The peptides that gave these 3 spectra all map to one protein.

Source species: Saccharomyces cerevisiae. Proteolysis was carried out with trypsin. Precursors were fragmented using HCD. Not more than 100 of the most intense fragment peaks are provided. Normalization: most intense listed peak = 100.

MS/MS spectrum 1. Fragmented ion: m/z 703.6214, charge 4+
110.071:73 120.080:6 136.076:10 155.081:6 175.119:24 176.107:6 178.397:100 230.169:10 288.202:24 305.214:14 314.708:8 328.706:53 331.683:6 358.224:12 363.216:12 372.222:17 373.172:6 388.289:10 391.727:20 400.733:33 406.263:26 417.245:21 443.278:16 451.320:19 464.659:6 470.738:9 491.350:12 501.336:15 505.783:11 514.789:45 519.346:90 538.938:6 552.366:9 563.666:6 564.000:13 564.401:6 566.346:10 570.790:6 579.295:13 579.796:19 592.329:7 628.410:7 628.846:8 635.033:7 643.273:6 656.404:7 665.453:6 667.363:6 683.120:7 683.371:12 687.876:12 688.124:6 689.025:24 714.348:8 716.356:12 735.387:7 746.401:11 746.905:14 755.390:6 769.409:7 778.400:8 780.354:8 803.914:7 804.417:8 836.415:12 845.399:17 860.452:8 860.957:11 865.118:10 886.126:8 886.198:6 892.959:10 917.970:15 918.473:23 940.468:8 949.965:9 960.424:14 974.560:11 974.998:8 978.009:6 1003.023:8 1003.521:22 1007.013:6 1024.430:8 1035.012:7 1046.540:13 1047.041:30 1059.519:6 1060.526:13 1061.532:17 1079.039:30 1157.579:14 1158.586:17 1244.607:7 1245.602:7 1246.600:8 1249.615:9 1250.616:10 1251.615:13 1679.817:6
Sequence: [+304.2071]-TIHSGLDIDK[+304.2071]VDETM[+15.9949]DEIR (high)
Assignments:
175.119  y1
288.202  y2
417.245  y3
780.354  y6
1024.430  y8
778.400  y10^2
949.965  y13^2
1035.012  y15^2
406.263  b1
519.346  b2
656.404  b3
328.706  b3^2
372.222  b4^2
400.733  b5^2
514.789  b7^2
628.846  b9^2
563.666  b10^3
635.033  b12^3
716.356  y6-CH4SO
845.399  y7-CH4SO
960.424  y8-CH4SO
746.401  y10-CH4SO^2
917.970  y13-CH4SO^2
1003.023  y15-CH4SO^2
501.336  b2-H2O
363.216  b4-H2O^2
391.727  b5-H2O^2
505.783  b7-H2O^2
491.350  a2
628.410  a3
373.172  int. SGLD
110.071  imm H
305.214  whole tag
746.905  y10-CH4SO^2 13C
918.473  y13-CH4SO^2 13C

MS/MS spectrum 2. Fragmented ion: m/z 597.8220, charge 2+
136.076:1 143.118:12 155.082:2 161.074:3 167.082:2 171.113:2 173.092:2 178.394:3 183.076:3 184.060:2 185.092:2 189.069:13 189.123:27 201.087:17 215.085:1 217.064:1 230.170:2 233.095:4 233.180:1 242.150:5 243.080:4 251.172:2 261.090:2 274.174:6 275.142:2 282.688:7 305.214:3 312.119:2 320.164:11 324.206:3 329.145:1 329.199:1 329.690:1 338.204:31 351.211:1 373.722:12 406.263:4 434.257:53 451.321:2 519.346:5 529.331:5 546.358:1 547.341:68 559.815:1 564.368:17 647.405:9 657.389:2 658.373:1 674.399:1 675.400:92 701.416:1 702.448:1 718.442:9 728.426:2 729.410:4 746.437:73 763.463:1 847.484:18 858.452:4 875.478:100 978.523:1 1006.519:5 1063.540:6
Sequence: [+304.2071]-ELQAEMGL (high)
Assignments:
189.123  y2
320.164  y3
434.257  b1
547.341  b2
675.400  b3
746.437  b4
875.478  b5
1006.519  b6
1063.540  b7
171.113  y2-H2O
529.331  b2-H2O
657.389  b3-H2O
658.373  b3-NH3
728.426  b4-H2O
729.410  b4-NH3
858.452  b5-NH3
406.263  a1
519.346  a2
647.405  a3
718.442  a4
847.484  a5
978.523  a6
161.074  int. MG-CO
173.092  int. AE-CO
183.076  int. AE-H2O
189.069  int. MG
201.087  int. AE
233.095  int. EM-CO
242.150  int. LQ
243.080  int. EM-H2O
261.090  int. EM
329.145  int. QAE
305.214  whole tag

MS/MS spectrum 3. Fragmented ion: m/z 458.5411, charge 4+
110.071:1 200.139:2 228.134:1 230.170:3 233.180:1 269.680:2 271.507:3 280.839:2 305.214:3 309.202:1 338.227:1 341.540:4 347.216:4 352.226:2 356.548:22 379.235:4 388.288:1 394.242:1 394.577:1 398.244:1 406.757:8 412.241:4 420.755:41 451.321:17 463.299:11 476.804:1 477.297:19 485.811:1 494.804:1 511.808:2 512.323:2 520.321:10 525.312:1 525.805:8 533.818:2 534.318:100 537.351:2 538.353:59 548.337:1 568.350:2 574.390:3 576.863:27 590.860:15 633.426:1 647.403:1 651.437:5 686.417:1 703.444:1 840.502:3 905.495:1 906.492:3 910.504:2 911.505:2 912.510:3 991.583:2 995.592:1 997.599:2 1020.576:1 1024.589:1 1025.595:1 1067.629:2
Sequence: [+304.2071]-LREHINLLSK[+304.2071] (high)
Assignments:
451.321  y1
538.353  y2
269.680  y2^2
651.437  y3
703.444  b3
352.226  b3^2
840.502  b4
420.755  b4^2
280.839  b4^3
477.297  b5^2
1067.629  b6
534.318  b6^2
356.548  b6^3
590.860  b7^2
394.242  b7^3
647.403  b8^2
633.426  y3-H2O
686.417  b3-NH3
412.241  b4-NH3^2
525.312  b6-H2O^2
525.805  b6-NH3^2
200.139  int. IN-CO
228.134  int. IN
110.071  imm H
305.214  whole tag
394.577  b7^3 13C

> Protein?
Vacuolar-sorting protein SNF7 (SNF7, P39929).

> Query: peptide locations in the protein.
LREHINLLSK (26-35), TIHSGLDIDKVDETMDEIR (116-134), ELQAEMGL (233-240).

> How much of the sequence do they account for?
Covered residues: 37/240 (15%).